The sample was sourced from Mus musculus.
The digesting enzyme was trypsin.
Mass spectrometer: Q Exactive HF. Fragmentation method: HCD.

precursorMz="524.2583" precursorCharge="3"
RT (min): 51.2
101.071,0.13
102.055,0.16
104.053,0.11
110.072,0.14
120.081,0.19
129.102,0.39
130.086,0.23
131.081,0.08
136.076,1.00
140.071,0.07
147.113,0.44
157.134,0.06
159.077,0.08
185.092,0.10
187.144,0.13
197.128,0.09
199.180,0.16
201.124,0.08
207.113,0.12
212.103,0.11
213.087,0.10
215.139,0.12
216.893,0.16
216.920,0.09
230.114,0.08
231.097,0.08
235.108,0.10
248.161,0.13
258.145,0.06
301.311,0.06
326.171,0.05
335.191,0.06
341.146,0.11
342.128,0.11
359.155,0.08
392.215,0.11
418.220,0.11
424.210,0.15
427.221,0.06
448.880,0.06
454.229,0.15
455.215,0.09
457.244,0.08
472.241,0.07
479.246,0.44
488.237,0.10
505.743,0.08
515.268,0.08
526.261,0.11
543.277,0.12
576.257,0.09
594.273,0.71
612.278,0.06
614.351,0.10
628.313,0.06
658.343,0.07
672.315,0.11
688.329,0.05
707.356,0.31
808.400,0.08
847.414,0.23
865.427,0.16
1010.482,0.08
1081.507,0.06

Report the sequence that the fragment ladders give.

The 3+ precursor at m/z 524.2583 corresponds to a neutral mass of 1569.753 Da.

y ions, from the C-terminus, starting at water plus a proton (19.018):
y1 147.113: +128.095 = K
y2 248.161: +101.048 = T
y3 335.191: +87.030 = S
y4 392.215: +57.024 = G
y5 479.246: +87.031 = S
y6 594.273: +115.027 = D
y7 707.356: +113.083 = L/I
y8 808.400: +101.044 = T
y9 865.427: +57.027 = G
Going from the last y ion to the whole peptide (MH+): 705.33 = a gap of unknown composition

We read the b series from the N-terminus, starting from a proton (1.007):
b2 230.114: +229.107 = a gap consistent with Q + T
b3 359.155: +129.041 = E
b4 472.241: +113.086 = L/I
b5 543.277: +71.036 = A

Given the precursor mass, the b ion at 543.277 and the y ion at 865.427 break bonds that are 163.06 apart: Y

That gives [229.107]ELAYGTLDSGSTK; these steps do not settle the rest. L = Leu or Ile.

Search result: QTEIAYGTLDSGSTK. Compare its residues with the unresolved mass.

229.107 = QT (calculated 229.106)
The whole peptide comes to 1569.752 Da, against 1569.753 measured.

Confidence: confident
Assigned peaks: 136.076 is Y immonium; 594.273 is y6+; 479.246 is y5+; 147.113 is y1+; 129.102 is y1-H2O+; 707.356 is y7+; 130.086 is y1-NH3+; 847.414 is y9-H2O+; 102.055 is E immonium; 865.427 is y9+; 424.210 is y9-H2O++; 454.229 is b4-H2O+; 187.144 is int. TL-CO; 248.161 is y2+; 101.071 is a1+; 215.139 is int. TL; 543.277 is b5+; 207.113 is int. AY-CO; 342.128 is b3-NH3+; 212.103 is b2-H2O+; 341.146 is b3-H2O+; 392.215 is y4+; 235.108 is int. AY; 213.087 is b2-NH3+; 455.215 is b4-NH3+; 197.128 is int. TL-H2O; 576.257 is y6-H2O+; 230.114 is b2+; 808.400 is y8+; 505.743 is y10-H2O++; 359.155 is b3+; 231.097 is int. TE; 1010.482 is y10-H2O+; 159.077 is int. GT; 131.081 is int. GT-CO; 472.241 is b4+; 335.191 is y3+; 1081.507 is y11-H2O+; 688.329 is b6-H2O+